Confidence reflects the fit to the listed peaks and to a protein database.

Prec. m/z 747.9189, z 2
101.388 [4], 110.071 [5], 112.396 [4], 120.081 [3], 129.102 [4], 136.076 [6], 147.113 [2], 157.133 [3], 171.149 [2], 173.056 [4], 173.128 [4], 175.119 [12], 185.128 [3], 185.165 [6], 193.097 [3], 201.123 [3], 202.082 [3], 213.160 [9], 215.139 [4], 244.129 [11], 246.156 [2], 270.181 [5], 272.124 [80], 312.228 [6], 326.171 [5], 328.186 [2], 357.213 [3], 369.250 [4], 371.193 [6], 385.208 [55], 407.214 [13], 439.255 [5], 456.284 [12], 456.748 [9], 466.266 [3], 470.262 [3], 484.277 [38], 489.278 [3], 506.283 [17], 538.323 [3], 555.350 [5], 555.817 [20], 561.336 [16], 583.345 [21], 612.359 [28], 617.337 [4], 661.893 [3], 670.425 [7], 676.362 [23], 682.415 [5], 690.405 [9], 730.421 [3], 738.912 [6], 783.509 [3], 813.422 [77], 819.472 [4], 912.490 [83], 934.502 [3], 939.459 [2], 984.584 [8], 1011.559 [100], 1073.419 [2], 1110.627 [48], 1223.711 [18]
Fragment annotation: {"immonium H": 110.07, "int(LA-CO)": 157.13, "b(2)": 173.06, "y(1)": 175.12, "int(LA)": 185.13, "int(VL-CO)": 185.17, "int(VL)": 213.16, "int(TL)": 215.14, "a(3)": 244.13, "y(2)": 246.16, "int(GVL)": 270.18, "b(3)": 272.12, "int(VLV)": 312.23, "a(4)": 357.21, "int(GVLV)": 369.25, "b(4)": 385.21, "y(7)++": 407.21, "a(5)": 456.28, "y(8)++": 456.75, "b(5)-H2O": 466.27, "b(5)": 484.28, "y(9)++": 506.28, "a(6)": 555.35, "y(10)++": 555.82, "y(5)": 561.34, "b(6)": 583.35, "y(11)++": 612.36, "y(12)++": 661.89, "y(6)": 676.36, "b(7)": 682.42, "y(13)++": 690.41, "precursor-H2O++": 738.91, "y(7)": 813.42, "b(8)": 819.47, "y(8)": 912.49, "b(9)": 934.50, "y(9)": 1011.56, "y(10)": 1110.63, "y(11)": 1223.71}
Peptide: DGVLVVVHDTTLAR - very strong, 99%
Modifications: none
Intensity explained: 89%
Cleavages seen: 11 of 13
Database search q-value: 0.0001

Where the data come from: The enzyme used for digestion was trypsin. Spectra were recorded on Orbitrap Exploris 480 using HCD fragmentation.